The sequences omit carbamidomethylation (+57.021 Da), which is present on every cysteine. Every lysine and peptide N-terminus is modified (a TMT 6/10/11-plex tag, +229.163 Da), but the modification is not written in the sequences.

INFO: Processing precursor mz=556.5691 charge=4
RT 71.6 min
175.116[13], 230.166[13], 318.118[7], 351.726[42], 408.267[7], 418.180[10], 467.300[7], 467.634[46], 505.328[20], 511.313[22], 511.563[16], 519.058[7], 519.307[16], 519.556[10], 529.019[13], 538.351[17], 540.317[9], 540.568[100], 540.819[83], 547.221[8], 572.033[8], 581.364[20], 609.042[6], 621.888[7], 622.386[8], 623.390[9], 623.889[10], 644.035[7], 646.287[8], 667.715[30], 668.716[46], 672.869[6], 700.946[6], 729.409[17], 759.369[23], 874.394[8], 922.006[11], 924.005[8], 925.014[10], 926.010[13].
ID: KDILKDLVEM[Oxidation]CR
Match confidence: almost certain, 99%
PTMs: oxidation on M10
Elemental formula: C88[13C]12H174N21[15N]3O27S2
Error: -11.8 ppm
Share of listed intensity explained: 59%
Backbone bonds with an ion: 7 of 11
Source protein: Vacuolar protein sorting-associated protein 35 (Vps35, Q9EQH3)
Ions assigned:
- 175.116: y1
- 230.166: whole tag
- 318.118: y2-NH3
- 351.726: b2²⁺
- 408.267: b3²⁺
- 418.180: y3-CH4SO
- 467.634: b6³⁺
- 505.328: b7³⁺
- 538.351: b8³⁺
- 540.568: parent-CH4SO⁴⁺
- 540.819: parent-CH4SO⁴⁺ M+1
- 547.221: y4-CH4SO
- 581.364: b9³⁺
- 646.287: y5-CH4SO
- 700.946: b6²⁺
- 759.369: y6-CH4SO
- 874.394: y7-CH4SO

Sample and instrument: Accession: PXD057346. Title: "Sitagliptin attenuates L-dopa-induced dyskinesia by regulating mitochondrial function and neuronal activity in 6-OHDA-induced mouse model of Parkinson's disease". Source species: Mus musculus. Sample conditions: run type: fraction series; material: striatum; mixed conditions: vehicle + L-dopa and sitagliptin + L-dopa; fraction: fraction 01. Protein cleavage by trypsin. For these measurements the instrument was Orbitrap Exploris 240 and fragmentation was done by HCD.